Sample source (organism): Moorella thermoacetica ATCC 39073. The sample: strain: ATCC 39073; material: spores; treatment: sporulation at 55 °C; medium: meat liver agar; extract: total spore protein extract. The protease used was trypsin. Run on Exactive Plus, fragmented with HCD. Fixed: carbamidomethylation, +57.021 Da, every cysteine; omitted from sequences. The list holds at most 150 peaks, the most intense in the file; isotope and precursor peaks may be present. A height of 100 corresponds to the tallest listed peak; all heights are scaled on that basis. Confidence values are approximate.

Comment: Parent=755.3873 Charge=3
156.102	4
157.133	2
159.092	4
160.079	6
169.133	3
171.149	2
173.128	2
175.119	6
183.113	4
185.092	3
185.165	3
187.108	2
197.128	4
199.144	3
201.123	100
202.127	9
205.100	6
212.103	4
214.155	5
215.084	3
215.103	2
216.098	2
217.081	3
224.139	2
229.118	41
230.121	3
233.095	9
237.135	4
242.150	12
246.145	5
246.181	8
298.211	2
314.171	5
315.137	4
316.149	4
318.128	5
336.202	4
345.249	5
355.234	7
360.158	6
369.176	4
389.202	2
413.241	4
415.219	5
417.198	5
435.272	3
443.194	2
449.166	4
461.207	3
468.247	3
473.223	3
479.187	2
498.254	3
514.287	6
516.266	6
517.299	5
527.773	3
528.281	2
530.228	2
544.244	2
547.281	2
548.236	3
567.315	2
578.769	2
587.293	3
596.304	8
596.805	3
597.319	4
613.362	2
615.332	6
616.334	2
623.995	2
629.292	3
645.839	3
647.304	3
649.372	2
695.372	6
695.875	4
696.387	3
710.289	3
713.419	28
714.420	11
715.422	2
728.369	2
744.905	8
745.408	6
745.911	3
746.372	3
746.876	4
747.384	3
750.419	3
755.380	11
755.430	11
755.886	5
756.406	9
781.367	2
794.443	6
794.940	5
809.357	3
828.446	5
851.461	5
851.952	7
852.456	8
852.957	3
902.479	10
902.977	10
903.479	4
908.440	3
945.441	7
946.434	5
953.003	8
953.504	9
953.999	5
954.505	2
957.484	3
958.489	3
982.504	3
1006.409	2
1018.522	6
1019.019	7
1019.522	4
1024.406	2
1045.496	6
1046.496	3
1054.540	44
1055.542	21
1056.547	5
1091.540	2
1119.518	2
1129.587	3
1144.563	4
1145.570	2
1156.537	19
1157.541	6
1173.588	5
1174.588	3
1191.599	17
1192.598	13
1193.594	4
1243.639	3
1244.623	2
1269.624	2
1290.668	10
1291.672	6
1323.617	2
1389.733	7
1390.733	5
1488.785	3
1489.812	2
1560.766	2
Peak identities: 246.181 (y2 +VK), 345.249 (y3 +V), 173.128 (y3++), 517.299 (y5 +GD), 713.419 (y7 +PV), 828.446 (y8 +D), 957.484 (y9 +E), 1054.540 (y10 +P), 527.773 (y10++), 1191.599 (y11 +H), 596.304 (y11++), 1290.668 (y12 +V), 645.839 (y12++), 1389.733 (y13 +V), 695.372 (y13++), 744.905 (y14++ +V), 794.443 (y15++ +V), 851.952 (y16++ +D), 902.479 (y17++ +T), 953.003 (y18++ +T), 1018.522 (y19++ +M), 229.118 (b2 +DI), 360.158 (b3 +M), 461.207 (b4 +T), 696.387 (y7-NH3), 1173.588 (y11-H2O), 587.293 (y11-H2O++), 443.194 (b4-H2O), 544.244 (b5-H2O), 201.123 (a2), 169.133 (int. PV-CO), 171.149 (int. VV-CO), 187.108 (int. DV-CO), 197.128 (int. PV), 199.144 (int. VV), 205.100 (int. MT-CO), 215.084 (int. MT-H2O), 215.103 (int. DV), 217.081 (int. TD), 233.095 (int. MT), 237.135 (int. VH), 298.211 (int. VVV), 314.171 (int. DVV), 316.149 (int. TDV), 318.128 (int. TTD), 336.202 (int. VVH), 369.176 (int. DPVG), 413.241 (int. DVVV), 415.219 (int. TDVV), 417.198 (int. TTDV), 435.272 (int. VVVH), 468.247 (int. PVGDV), 479.187 (int. HPED), 567.315 (int. PVGDVV), 202.127 (a2 M+1), 230.121 (b2 M+1), 596.805 (y11++ M+1), 695.875 (y13++ M+1), 714.420 (y7 M+1), 715.422 (y7 M+2), 745.408 (y14++ M+1), 745.911 (y14++ M+2), 794.940 (y15++ M+1), 852.456 (y16++ M+1), 852.957 (y16++ M+2), 902.977 (y17++ M+1), 903.479 (y17++ M+2), 953.504 (y18++ M+1), 953.999 (y18++ M+2), 954.505 (y18++ M+3), 958.489 (y9 M+1), 1019.019 (y19++ M+1), 1019.522 (y19++ M+2), 1055.542 (y10 M+1), 1056.547 (y10 M+2), 1174.588 (y11-H2O M+1), 1192.598 (y11 M+1), 1193.594 (y11 M+2), 1291.672 (y12 M+1), 1390.733 (y13 M+1)
Peptide: DIMTTDVVVVHPEDPVGDVVK
Probability correct: 99%
Elemental formula: C99H162N24O34S
Theoretical neutral mass: 2263.1406 Da
Mass error: -0.2 ppm
Share of listed intensity explained: 68%
Backbone bonds with an ion: 16 of 20
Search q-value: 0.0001
Measured neutral mass: 2263.140 Da
Order not shown by the fragments: D1-I2, P15-V16, G17-D18, V20-K21